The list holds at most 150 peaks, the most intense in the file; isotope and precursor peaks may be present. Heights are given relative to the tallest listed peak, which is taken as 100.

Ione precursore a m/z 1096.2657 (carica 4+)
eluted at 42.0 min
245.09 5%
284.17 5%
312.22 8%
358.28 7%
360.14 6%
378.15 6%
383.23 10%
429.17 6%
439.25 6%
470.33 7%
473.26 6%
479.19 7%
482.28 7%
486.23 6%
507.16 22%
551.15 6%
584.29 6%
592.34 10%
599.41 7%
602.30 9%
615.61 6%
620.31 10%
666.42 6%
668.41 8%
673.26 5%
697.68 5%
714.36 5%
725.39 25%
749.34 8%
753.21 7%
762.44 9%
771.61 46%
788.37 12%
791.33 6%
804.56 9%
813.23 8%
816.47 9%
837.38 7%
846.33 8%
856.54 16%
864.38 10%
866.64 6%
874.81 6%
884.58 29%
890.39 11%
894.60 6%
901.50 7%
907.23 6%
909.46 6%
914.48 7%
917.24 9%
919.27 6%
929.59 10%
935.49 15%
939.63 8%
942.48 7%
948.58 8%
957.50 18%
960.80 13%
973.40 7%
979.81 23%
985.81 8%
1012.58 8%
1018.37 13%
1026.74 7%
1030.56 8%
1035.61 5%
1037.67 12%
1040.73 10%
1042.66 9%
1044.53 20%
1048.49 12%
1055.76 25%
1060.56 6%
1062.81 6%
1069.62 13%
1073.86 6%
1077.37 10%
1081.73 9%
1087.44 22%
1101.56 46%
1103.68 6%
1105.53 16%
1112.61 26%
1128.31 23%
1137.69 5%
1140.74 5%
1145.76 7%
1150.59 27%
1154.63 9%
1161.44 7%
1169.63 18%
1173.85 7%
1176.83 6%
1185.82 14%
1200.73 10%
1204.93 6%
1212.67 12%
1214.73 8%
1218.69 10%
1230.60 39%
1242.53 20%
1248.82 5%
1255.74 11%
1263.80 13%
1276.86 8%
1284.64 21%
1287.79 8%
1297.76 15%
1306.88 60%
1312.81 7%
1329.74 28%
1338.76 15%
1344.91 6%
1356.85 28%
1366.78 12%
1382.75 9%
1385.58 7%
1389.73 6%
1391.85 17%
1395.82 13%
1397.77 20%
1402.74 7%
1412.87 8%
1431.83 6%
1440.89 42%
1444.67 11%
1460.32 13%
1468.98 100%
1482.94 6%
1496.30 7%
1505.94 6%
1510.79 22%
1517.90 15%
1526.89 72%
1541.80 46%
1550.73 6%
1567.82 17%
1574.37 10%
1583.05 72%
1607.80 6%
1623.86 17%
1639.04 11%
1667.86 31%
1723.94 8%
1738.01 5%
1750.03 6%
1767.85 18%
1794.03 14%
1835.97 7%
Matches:
1. FDDEIEDALGILDGPAVELDRTTEPEPDVEGSTMGWVAHR (99%)
Intensity explained: 49%; Measured neutral mass: 4381.034 Da
Peak identities: 245.09 b2-H2O | 312.22 y2 | 360.14 b3-H2O | 378.15 b3 | 383.23 y3 | 482.28 y4 | 507.16 b4 | 602.30 b5-H2O | 620.31 b5 | 668.41 y5 | 725.39 y6 | 749.34 b6 | 771.61 y14++ | 846.33 b7-H2O | 856.54 y7 | 864.38 b7 | 884.58 y16++ | 935.49 b8 | 957.50 y8 | 960.80 y26+++ | 979.81 y27+++ | 1044.53 y9 | 1048.49 b9 | 1055.76 b20-H2O++ or y29+++ | 1087.44 b10-H2O | 1101.56 y10 | 1105.53 b10 | 1128.31 y20++ | 1185.82 y21++ | 1218.69 b11 | 1230.60 y11 | 1242.53 y22++ | 1297.76 y23-H2O++ | 1306.88 y23++ | 1329.74 y12 | 1356.85 b25++ | 1382.75 y25-H2O++ | 1391.85 y25++ | 1444.67 y13 | 1468.98 y27++ | 1541.80 y14 | 1567.82 b29-H2O++ | 1583.05 y29++ | 1667.86 y31++ | 1767.85 y16

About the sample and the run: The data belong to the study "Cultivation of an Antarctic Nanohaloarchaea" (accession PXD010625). Experimental condition: run type: fraction series; organism: Candidatus Nanohaloarchaeum antarcticus with Halorubrum lacusprofundi (enrichment co-culture); material: cells (whole cell protein extract); extract: SDS-PAGE gel slice, in-gel trypsin digest; fraction: gel slice 52-95 kDa. Enzymatic digestion was performed using trypsin. Spectra from Orbitrap Fusion Lumos. Fragment tolerance: 0.5 m/z.